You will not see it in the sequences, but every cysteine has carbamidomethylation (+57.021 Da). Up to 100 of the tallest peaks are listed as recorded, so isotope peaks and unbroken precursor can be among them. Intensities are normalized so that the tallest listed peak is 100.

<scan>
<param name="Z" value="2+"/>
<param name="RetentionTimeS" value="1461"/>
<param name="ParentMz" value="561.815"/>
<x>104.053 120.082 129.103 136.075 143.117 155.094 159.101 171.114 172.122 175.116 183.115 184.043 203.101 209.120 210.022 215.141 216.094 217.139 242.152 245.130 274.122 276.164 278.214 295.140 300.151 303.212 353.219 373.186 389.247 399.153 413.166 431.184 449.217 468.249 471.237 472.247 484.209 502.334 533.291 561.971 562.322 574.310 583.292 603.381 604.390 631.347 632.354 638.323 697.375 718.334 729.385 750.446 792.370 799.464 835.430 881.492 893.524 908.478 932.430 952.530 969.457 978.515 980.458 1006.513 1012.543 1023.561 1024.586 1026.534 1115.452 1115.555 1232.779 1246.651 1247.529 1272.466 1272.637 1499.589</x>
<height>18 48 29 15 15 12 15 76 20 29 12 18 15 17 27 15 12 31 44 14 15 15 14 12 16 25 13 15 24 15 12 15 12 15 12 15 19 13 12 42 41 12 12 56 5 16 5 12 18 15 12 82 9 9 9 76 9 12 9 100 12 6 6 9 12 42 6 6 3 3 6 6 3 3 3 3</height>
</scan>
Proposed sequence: VAAMFTILTR
How sure: fairly confident
Other contenders: n/a
Explained intensity: 48% | Measured neutral mass: 1121.615 Da
Fragment ions:
| m/z | ion |
|---|---|
| 104.053 | M immonium |
| 120.082 | F immonium |
| 143.117 | a2+ |
| 171.114 | b2+ |
| 175.116 | y1+ |
| 215.141 | int(TI) |
| 242.152 | b3+ |
| 274.122 | int(AAM) |
| 276.164 | y2+ |
| 373.186 | b4+ |
| 389.247 | y3+ |
| 468.249 | y8-NH3++ |
| 502.334 | y4+ |
| 603.381 | y5+ |
| 604.390 | y5+ isotope |
| 750.446 | y6+ |
| 881.492 | y7+ |
| 952.530 | y8+ |
| 1023.561 | y9+ |

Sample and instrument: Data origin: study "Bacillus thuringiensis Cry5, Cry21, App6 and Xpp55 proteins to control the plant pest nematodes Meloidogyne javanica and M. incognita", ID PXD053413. The origin of the sample is Bacillus thuringiensis. Peptides were generated by digestion with trypsin. Run on TripleTOF 6600.